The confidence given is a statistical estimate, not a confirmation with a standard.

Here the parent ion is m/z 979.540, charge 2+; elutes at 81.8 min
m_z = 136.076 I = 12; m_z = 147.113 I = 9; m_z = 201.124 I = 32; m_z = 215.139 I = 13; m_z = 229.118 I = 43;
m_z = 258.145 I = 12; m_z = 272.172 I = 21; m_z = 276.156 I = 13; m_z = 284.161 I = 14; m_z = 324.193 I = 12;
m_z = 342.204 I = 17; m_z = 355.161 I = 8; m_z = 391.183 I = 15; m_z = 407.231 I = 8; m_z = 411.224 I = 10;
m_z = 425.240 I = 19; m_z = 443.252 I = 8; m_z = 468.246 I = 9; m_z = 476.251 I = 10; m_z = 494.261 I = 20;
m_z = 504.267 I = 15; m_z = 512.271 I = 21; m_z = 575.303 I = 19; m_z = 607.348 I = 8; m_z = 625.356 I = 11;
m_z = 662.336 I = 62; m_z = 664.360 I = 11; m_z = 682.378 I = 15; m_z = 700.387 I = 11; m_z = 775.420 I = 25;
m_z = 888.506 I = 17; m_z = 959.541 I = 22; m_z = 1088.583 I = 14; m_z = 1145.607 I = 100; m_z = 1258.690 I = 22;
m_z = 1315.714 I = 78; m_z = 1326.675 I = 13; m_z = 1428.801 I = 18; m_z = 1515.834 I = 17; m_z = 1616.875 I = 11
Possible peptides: {"EVLTSLGIGEALISALDEK": 0.99}
Modifications: none; Theoretical neutral mass: 1957.0619 Da; Explained intensity: 82%; Cleavages seen: 17 of 18; Precursor neutral mass: 1957.065 Da; Residues the ladder does not order: E1-V2
Labelled peaks: 147.113 -> y1 +K, 276.156 -> y2 +E, 391.183 -> y3 +D, 504.267 -> y4 +L, 575.303 -> y5 +A, 662.336 -> y6 +S, 775.420 -> y7 +I, 888.506 -> y8 +L, 959.541 -> y9 +A, 1088.583 -> y10 +E, 1145.607 -> y11 +G, 1258.690 -> y12 +I, 1315.714 -> y13 +G, 1428.801 -> y14 +L, 1515.834 -> y15 +S, 1616.875 -> y16 +T, 229.118 -> b2 +EV, 342.204 -> b3 +L, 443.252 -> b4 +T, 700.387 -> b7 +SLG, 258.145 -> y2-H2O, 324.193 -> b3-H2O, 425.240 -> b4-H2O, 512.271 -> b5-H2O, 625.356 -> b6-H2O, 682.378 -> b7-H2O, 201.124 -> a2, 215.139 -> int LT

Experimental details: The sample under study is from Maribacter sp. MAR_2009_72. The sample: strain: MAR_2009_72 (DSM 29384); material: cells; medium: HaHa_100V with 0.3 g/L casamino acids; treatment: galactose; dose: 2 g/L; time: harvest at OD600 0.25. The protein sample was treated with trypsin for digestion. Instrument: Q Exactive HF, HCD.